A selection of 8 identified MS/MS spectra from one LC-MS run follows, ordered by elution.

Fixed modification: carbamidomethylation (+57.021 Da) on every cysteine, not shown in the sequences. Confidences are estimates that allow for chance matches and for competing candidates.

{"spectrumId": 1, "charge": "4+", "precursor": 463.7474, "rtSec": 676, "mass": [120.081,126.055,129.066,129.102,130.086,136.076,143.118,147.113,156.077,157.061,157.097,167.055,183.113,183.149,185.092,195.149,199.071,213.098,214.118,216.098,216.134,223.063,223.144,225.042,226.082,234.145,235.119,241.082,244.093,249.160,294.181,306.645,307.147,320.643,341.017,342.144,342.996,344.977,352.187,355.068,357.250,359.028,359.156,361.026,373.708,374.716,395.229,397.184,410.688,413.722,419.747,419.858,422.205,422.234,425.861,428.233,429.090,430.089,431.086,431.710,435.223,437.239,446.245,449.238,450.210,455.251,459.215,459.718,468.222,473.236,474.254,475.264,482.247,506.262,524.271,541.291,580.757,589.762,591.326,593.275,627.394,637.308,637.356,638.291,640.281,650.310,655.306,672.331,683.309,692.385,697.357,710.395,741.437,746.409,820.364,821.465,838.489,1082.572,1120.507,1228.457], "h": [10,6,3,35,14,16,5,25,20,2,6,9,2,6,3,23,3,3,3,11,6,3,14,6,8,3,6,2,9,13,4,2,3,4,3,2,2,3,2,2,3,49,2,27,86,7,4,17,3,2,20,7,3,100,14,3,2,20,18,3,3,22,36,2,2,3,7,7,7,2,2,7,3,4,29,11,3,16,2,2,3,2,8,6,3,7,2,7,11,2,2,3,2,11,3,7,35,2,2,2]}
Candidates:
1. SKQEQAVNEPNNRPLK (good, 90%)
Bond coverage: 9 of 15
Ions assigned:
129.102	y1-H2O
130.086	y1-NH3
147.113	y1
216.134	b2
357.250	y3
419.747	y7++
473.236	b4
475.264	y8-H2O++
541.291	y9++
627.394	y5
655.306	b6-NH3
672.331	b6
741.437	y6
821.465	y7-NH3
838.489	y7

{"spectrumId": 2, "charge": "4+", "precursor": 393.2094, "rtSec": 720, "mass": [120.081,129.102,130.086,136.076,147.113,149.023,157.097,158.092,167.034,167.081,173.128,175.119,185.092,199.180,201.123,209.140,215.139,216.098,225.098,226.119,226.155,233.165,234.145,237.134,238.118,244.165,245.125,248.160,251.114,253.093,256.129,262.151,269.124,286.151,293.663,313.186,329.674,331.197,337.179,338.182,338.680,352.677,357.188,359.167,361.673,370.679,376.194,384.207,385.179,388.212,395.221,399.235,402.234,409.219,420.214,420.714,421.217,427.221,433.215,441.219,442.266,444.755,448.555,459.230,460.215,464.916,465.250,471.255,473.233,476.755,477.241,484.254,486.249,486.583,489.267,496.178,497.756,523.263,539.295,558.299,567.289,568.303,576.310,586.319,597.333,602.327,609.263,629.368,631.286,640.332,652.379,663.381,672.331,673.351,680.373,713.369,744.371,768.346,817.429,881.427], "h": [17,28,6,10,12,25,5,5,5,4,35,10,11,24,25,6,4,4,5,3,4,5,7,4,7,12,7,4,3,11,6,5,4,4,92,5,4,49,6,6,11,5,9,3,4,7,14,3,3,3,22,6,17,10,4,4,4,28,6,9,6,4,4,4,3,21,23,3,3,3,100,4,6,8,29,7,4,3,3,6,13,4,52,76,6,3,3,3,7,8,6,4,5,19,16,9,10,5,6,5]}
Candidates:
1. IIERPTM(ox)HVTNSR (firm, 98%)
Bond coverage: 8 of 12
Ions assigned:
158.092	y1-NH3
175.119	y1
199.180	a2
245.125	y2-NH3
262.151	y2
338.182	int. HVT
357.188	y6++
359.167	y3-NH3
376.194	y3
399.235	int. IER
420.714	b7-NH3++
448.555	y11+++
459.230	y4-H2O
460.215	y4-NH3
477.241	y4
484.254	int. ERPT
486.249	y12+++
486.583	y12+++ 13C
497.756	b8++
558.299	y5-H2O
576.310	y5
672.331	y11++
713.369	y6
Probably co-isolated: ISPSAPSK (2+), giving y1 147.113, b2 201.123, y2 234.145, y3 331.197, y4 402.234, y5 489.267, y6 586.319, b7 640.332, y7 673.351

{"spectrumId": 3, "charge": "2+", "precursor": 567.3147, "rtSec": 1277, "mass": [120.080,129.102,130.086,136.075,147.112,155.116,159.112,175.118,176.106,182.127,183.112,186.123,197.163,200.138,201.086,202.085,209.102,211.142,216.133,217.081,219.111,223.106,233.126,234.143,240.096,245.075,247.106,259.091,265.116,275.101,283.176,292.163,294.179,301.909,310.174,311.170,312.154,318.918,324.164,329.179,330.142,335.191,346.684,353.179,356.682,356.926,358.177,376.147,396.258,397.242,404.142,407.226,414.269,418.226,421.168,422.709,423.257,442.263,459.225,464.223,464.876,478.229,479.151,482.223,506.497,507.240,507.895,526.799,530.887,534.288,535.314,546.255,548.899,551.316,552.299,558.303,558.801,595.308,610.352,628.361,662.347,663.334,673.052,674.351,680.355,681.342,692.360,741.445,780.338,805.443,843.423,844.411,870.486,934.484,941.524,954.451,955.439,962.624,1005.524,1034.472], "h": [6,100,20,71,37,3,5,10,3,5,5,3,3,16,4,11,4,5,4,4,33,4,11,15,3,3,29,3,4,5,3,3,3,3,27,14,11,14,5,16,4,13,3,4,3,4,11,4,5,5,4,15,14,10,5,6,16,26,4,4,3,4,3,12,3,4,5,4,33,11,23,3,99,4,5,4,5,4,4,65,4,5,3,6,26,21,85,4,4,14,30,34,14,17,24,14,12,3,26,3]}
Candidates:
1. KAEIPLM(ox)TSK (firm, 99%)
Bond coverage: 9 of 9
Ions assigned:
129.102	y1-H2O
130.086	y1-NH3
147.112	y1
182.127	b2-H2O
183.112	b2-NH3
200.138	b2
216.133	y2-H2O
234.143	y2
311.170	b3-H2O
312.154	b3-NH3
329.179	b3
335.191	y3
346.684	y6++
358.177	int. PLM(ox)
414.269	a4
418.226	y4-CH4SO
442.263	b4
459.225	int. PLM(ox)T
482.223	y4
535.314	parent-CH4SO++
546.255	int. PLM(ox)TS
558.303	parent-H2O++
558.801	parent-NH3++
595.308	y5
628.361	y6-CH4SO
674.351	y6-H2O
692.360	y6
741.445	y7-CH4SO
805.443	y7
870.486	y8-CH4SO
934.484	y8
941.524	y9-CH4SO
1005.524	y9

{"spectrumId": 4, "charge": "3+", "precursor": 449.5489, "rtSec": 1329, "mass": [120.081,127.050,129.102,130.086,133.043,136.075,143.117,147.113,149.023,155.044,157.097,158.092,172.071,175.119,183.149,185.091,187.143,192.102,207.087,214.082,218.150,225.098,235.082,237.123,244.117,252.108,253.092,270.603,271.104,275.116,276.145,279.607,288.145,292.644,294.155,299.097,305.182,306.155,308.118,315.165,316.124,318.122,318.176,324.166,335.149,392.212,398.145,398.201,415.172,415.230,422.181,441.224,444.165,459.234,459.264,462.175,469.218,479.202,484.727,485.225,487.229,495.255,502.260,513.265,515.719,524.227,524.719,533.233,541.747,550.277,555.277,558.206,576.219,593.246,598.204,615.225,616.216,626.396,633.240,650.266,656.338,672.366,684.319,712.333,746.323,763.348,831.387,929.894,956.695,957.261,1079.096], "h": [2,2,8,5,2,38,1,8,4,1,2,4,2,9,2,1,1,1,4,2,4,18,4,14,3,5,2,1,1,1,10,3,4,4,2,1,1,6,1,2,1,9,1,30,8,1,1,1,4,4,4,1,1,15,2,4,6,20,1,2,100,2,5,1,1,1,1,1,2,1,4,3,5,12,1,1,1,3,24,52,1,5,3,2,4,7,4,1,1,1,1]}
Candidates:
1. HSVYPLGNGSCR (firm, 99%)
Bond coverage: 10 of 11
Ions assigned:
133.043	C(cam) immonium
136.075	Y immonium
158.092	y1-NH3
172.071	int. GN
175.119	y1
207.087	b2-H2O
225.098	b2
244.117	b4++
292.644	b5++
306.155	b3-H2O
316.124	int. GNGS
318.122	y2-NH3
324.166	b3
335.149	y2
422.181	y3
459.234	a4
462.175	y4-NH3
469.218	b4-H2O
479.202	y4
487.229	b4
576.219	y5-NH3
593.246	y5
633.240	y6-NH3
650.266	y6
746.323	y7-NH3
763.348	y7
Probably co-isolated: KADPTYGISPNGK (3+), giving y1 147.113, b3 315.165, y3 318.176, y4 415.230, y5 502.260, b5 513.265, y7 672.366

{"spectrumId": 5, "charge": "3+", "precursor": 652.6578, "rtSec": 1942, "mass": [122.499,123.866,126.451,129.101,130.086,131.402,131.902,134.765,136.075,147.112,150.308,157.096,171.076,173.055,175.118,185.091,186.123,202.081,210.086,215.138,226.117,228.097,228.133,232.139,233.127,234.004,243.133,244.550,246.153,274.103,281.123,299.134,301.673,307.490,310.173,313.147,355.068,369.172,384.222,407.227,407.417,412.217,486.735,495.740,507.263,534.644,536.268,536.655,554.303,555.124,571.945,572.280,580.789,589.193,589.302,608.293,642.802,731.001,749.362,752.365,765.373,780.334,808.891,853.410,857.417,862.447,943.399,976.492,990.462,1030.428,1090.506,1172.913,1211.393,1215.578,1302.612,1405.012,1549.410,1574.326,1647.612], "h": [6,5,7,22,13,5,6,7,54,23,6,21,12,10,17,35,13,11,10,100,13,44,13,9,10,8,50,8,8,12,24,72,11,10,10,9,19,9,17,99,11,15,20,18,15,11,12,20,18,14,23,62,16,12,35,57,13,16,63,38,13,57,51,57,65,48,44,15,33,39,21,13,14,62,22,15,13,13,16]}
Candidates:
1. IEPSNISPQHTYSNNVR (firm, 99%)
Bond coverage: 10 of 16
Ions assigned:
136.075	Y immonium
175.118	y1
215.138	a2
243.133	b2
281.123	int. PSN-H2O
299.134	int. PSN
313.147	int. SPQ
412.217	int. PSNI
486.735	y8-H2O++
495.740	y8++
571.945	y15+++
572.280	y5-NH3
589.302	y5
608.293	y10++
642.802	y11-H2O++
752.365	y6
765.373	y13++
808.891	y14++
853.410	y7
857.417	y15++
990.462	y8
1215.578	y10
1302.612	y11

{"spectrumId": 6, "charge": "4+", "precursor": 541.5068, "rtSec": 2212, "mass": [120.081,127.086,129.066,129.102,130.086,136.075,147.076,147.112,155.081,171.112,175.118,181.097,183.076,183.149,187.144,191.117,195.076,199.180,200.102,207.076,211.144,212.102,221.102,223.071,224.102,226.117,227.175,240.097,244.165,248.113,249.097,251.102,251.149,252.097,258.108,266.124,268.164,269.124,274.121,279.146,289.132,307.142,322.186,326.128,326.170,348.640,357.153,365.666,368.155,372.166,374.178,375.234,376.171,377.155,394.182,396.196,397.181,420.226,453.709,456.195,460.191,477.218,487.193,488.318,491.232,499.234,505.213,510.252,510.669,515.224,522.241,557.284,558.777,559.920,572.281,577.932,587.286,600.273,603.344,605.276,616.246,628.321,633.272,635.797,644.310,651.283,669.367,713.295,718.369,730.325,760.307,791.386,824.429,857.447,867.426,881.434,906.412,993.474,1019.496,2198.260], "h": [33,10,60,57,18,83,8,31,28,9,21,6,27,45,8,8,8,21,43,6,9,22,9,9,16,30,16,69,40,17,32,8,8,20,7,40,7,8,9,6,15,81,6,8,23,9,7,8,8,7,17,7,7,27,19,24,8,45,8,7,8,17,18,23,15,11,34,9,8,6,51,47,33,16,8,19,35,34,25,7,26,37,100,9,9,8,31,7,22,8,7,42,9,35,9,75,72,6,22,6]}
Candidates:
1. EQQHQPQNGPLDYAHICK (firm, 99%)
Bond coverage: 13 of 17
Ions assigned:
129.102	y1-H2O
130.086	y1-NH3
136.075	Y immonium
147.112	y1
240.097	b2-H2O
258.108	b2
268.164	int. GPL
269.124	int. NGP
279.146	y4++
289.132	y2-H2O
307.142	y2
322.186	int. AHI
326.170	int. PLD
365.666	b6-H2O++
368.155	b3-H2O
372.166	int. YAH
394.182	int. QQH
396.196	y6++
397.181	int. PQNG
420.226	y3
453.709	y7++
487.193	int. DYAH
491.232	int. QHQP
505.213	b4-H2O
510.252	y8++
515.224	b9-H2O++
522.241	int. QQHQ
557.284	y4
558.777	y9++
587.286	y10++
628.321	y5
633.272	b5-H2O
635.797	y11-NH3++
644.310	y11++
651.283	b5
730.325	b6-H2O
791.386	y6
906.412	y7
1019.496	y8

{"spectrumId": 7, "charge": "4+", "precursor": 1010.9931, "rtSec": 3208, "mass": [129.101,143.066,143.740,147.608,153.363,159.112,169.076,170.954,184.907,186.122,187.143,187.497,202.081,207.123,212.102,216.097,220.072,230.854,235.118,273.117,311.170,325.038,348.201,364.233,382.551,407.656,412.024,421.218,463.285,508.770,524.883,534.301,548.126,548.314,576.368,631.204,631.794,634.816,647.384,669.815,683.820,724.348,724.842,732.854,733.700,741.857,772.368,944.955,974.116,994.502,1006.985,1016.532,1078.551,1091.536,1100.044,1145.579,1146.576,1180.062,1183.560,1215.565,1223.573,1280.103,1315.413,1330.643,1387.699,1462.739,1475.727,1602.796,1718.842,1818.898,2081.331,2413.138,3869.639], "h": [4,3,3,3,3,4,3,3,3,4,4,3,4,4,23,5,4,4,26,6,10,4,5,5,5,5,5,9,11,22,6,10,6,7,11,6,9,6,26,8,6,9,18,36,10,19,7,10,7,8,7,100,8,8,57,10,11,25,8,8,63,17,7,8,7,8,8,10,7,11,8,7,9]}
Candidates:
1. VSPHLLSSTSSNGNTISCPNVATNSQELEPNNDISTKK (good, 90%)
Bond coverage: 16 of 37
Ions assigned:
129.101	y1-H2O
159.112	a2
202.081	int. SN
207.123	int. PH-CO
212.102	int. PN
216.097	int. NT
235.118	int. PH
273.117	int. GNT
311.170	int. PNV
348.201	int. PHL
364.233	int. HLL
421.218	b4
463.285	y4
508.770	y9++
534.301	b5
548.314	int. PHLLS
576.368	y5
647.384	b6
732.854	b15-H2O++
733.700	y20+++
741.857	b15++
944.955	y17++
994.502	y18++
1016.532	y9
1078.551	b11-H2O
1091.536	y20-NH3++
1100.044	y20++
1145.579	y10
1146.576	y10 13C
1180.062	y21++
1223.573	y22++
1280.103	y23++
1330.643	y24++
1387.699	y12
1602.796	y14

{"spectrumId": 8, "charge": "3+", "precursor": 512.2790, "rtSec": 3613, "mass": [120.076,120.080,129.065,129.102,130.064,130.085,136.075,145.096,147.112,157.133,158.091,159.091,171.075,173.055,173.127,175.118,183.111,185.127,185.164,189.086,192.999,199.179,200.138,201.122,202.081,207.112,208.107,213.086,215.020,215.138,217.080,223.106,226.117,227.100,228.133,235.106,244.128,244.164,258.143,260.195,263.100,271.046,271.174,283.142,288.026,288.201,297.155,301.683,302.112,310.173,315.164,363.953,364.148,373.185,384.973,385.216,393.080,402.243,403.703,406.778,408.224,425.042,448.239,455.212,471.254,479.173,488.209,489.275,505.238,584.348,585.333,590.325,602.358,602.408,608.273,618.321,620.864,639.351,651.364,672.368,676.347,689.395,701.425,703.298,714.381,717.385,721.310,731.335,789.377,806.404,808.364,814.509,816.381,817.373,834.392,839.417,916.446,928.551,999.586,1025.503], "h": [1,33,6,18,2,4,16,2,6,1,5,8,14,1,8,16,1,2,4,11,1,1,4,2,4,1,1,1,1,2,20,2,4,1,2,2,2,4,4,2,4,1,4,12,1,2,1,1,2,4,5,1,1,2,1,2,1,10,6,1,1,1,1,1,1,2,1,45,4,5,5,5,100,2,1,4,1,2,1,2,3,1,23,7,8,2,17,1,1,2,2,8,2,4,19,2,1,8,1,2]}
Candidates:
1. TDFDKNLVLSNIR (firm, 99%)
Bond coverage: 12 of 12
Ions assigned:
120.080	F immonium
158.091	y1-NH3
173.127	int. LS-CO
175.118	y1
183.111	int. LS-H2O
189.086	a2
200.138	int. NL-CO
201.122	int. LS
202.081	int. SN
217.080	b2
228.133	int. NL
235.106	int. DF-CO
244.128	int. DK
263.100	int. DF
271.174	y2-NH3
288.201	y2
297.155	int. LSN-H2O
301.683	y5++
315.164	int. LSN
364.148	b3
385.216	y3-NH3
402.243	y3
471.254	int. DKNL
479.173	b4
489.275	y4
505.238	int. FDKN
584.348	y5-H2O
585.333	y5-NH3
602.358	y5
651.364	y11-NH3++
701.425	y6
703.298	b6-H2O
717.385	y12++
721.310	b6
806.404	a7
814.509	y7
816.381	b7-H2O
817.373	b7-NH3
834.392	b7
928.551	y8

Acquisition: Species of origin: Saccharomyces cerevisiae. Conditions of this sample: strain: BY4742 derivative; material: purified oligosaccharyltransferase complex; genotype: OST3 complex only (ost6 deletion, OST3 overexpression, OST4-1D4 tag); extract: tryptic peptides, EndoH deglycosylated. Proteolytic enzyme: trypsin. Instrument used: Q Exactive. Fragmentation used: HCD.